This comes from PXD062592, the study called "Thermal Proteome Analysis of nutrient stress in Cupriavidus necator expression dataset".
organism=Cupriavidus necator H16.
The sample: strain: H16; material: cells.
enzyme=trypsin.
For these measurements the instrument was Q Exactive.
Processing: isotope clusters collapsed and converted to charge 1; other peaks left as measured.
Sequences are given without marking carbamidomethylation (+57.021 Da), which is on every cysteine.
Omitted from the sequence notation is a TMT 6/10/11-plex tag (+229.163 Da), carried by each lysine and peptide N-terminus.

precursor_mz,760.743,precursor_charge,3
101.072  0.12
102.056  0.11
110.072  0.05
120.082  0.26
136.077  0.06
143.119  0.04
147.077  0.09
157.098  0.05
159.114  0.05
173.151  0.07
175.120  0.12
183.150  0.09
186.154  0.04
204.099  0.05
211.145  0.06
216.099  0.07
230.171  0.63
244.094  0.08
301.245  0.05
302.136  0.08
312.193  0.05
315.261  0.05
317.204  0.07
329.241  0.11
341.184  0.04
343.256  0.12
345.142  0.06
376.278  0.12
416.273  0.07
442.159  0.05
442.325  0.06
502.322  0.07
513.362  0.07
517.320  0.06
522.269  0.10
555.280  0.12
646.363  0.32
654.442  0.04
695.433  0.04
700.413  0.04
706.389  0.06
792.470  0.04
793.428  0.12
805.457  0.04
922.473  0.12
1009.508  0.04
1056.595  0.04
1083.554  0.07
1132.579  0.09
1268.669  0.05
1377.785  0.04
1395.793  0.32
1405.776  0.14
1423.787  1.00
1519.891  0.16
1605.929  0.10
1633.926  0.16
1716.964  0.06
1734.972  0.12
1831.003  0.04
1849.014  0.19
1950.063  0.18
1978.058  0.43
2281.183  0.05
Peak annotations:
102.056 → imm. E
120.082 → imm. F
147.077 → y2
157.098 → internal VG
183.150 → internal PL-CO
204.099 → y3
211.145 → internal PL
216.099 → internal TN
230.171 → cleaved tag
244.094 → internal NE
312.193 → internal PLT
317.204 → b1
345.142 → internal TNE
416.273 → b2
502.322 → internal SGK
517.320 → b3
555.280 → internal PLTNE
646.363 → b4
793.428 → b5
922.473 → b6
1009.508 → b7
1395.793 → a9
1405.776 → b9-H2O
1423.787 → b9
1605.929 → a11
1633.926 → b11
1716.964 → b12-H2O
1734.972 → b12
1831.003 → b13-H2O
1849.014 → b13
1950.063 → a14
1978.058 → b14
Candidate: SVTEFESGKPLTNEVGAG, probability 99%
Mods: only the fixed ones; Calculated mass: 2279.2051 Da; Explained intensity: 71%; Bonds covered: 14 of 17; Taxon: Cupriavidus necator; Precursor neutral mass: 2279.207 Da; Order not shown by the fragments: G8-K9, P10-L11, A17-G18